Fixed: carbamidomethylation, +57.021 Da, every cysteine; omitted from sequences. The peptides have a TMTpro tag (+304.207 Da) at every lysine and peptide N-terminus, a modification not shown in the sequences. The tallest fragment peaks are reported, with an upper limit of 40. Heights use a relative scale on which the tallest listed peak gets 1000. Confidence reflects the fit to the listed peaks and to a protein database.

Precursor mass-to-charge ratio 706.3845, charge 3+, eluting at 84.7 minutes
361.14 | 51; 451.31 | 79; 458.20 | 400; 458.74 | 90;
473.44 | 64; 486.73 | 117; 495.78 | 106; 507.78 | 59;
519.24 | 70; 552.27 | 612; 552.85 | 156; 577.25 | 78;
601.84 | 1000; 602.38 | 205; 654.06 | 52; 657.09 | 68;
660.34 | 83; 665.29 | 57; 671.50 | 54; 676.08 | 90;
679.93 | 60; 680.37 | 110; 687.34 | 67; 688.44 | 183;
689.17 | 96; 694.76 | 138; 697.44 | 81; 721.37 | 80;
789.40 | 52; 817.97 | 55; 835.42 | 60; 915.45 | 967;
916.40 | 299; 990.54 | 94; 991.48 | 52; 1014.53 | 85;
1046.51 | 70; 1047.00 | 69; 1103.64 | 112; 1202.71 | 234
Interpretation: LGGLDTELVPGELSAGER
Posterior probability: 90%
Alternative assignments: n/a
Modifications: only the fixed ones
Theoretical neutral mass: 2116.1337 Da
Precursor mass error: -0.9 ppm
Intensity explained: 64%
Organism: Streptomyces formicae
Explained peaks: 361.14 -> y3, 458.20 -> y9(2+), 495.78 -> b7(2+), 507.78 -> y10(2+), 519.24 -> y5, 552.27 -> b8(2+), 601.84 -> b9(2+), 915.45 -> y9, 916.40 -> y9 M+1, 990.54 -> b7, 991.48 -> b7 M+1, 1014.53 -> y10, 1103.64 -> b8, 1202.71 -> b9

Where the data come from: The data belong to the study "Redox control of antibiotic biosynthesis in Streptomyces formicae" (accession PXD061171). organism=Streptomyces formicae. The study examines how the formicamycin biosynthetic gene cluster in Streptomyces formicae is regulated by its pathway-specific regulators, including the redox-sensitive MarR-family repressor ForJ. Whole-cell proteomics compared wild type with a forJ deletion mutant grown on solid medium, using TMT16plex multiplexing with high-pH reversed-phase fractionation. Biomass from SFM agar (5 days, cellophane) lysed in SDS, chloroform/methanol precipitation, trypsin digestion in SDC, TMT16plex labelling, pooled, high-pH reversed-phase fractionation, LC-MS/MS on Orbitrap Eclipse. Recorded for this sample: material: whole-cell biomass; medium: SFM agar; time: 5 days growth. Digested with trypsin. Spectra were acquired by CID fragmentation; the instrument was Orbitrap Eclipse. Fragments were measured at unit resolution, so match them within 0.5 m/z.